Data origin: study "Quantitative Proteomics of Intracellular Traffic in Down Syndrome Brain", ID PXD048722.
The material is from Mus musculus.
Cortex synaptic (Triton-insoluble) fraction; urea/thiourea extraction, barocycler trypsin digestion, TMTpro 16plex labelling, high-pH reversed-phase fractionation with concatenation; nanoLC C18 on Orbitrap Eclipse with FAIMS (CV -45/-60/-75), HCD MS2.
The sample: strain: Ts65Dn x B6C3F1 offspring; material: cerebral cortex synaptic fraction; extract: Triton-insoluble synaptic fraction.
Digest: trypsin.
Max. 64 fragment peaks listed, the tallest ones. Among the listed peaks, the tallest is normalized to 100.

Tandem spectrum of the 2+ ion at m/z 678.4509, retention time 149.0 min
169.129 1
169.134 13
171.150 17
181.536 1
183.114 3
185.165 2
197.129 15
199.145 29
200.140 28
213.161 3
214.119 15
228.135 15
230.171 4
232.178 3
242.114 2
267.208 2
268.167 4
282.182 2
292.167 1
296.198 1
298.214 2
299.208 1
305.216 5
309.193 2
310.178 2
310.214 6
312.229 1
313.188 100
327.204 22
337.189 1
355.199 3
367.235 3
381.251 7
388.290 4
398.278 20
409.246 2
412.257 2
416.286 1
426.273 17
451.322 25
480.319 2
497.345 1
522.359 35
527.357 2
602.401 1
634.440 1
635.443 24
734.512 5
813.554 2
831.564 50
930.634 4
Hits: {"VVNIVPVIAK[TMTpro]": "99%"}
Mods: a TMTpro tag on K10 | Precursor error: -0.0 ppm | Bonds covered: 8 of 9 | Order not fixed by the main ion series: none
Peak annotations: [(451.322, "y1"), (522.359, "y2"), (635.443, "y3"), (734.512, "y4"), (831.564, "y5"), (416.286, "y5²⁺"), (930.634, "y6"), (199.145, "b2"), (313.188, "b3"), (426.273, "b4"), (409.246, "b4-NH3"), (171.150, "a2"), (398.278, "a4"), (169.134, "int. VP-CO"), (185.165, "int. IV-CO"), (197.129, "int. VP"), (200.140, "int. NI-CO"), (213.161, "int. IV"), (214.119, "int. VN"), (228.135, "int. NI"), (296.198, "int. VPV"), (310.214, "int. IVP"), (327.204, "int. VNI"), (381.251, "int. PVIA"), (305.216, "tag ion")]